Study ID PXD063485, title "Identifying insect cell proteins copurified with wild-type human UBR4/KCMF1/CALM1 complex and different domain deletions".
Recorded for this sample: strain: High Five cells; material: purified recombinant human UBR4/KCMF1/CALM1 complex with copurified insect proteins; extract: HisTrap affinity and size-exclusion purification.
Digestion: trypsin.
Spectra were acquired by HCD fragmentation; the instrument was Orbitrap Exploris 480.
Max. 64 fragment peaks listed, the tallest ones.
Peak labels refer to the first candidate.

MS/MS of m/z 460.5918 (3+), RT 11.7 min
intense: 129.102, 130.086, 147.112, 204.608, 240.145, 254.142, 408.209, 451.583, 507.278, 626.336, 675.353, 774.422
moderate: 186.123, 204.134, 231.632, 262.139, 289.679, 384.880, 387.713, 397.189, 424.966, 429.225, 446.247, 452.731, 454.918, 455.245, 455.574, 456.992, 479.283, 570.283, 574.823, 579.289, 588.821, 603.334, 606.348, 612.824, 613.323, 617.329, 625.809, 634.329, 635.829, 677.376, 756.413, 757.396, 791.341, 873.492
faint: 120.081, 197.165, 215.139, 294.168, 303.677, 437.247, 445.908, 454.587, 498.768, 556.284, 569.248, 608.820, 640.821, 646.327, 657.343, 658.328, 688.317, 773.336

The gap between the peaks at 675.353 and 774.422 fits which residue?
The residue matching the gap of 99.069 is valine (V), residue mass 99.068.

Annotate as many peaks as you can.
147.112 → y1
204.134 → y2
675.353 → y7
774.422 → y8
387.713 → y8++
873.492 → y9
437.247 → y9++
294.168 → b2
408.209 → b3
204.608 → b3++
507.278 → b4
254.142 → b4++
606.348 → b5
303.677 → b5++
588.821 → b11++
617.329 → b12++
129.102 → y1-H2O
130.086 → y1-NH3
186.123 → y2-H2O
657.343 → y7-H2O
658.328 → y7-NH3
756.413 → y8-H2O
757.396 → y8-NH3
603.334 → y12-H2O++
608.820 → b12-NH3++
479.283 → a4
454.587 → precursor-H2O+++
454.918 → precursor-NH3+++

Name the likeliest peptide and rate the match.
{"RHNVVVGRNGSGK": "very high"}

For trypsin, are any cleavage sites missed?
2 missed, following R1 and R8.

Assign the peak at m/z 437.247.
That's y9++ at m/z 437.247, in other words the last 9 residues (VVGRNGSGK), charge 2+.

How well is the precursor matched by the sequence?
The mass error is -0.4 ppm, as the calculated m/z is 460.5920.

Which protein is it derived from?
Structural maintenance of chromosomes protein (LOC113505843, A0A7E5WUG4), residues 26 to 38.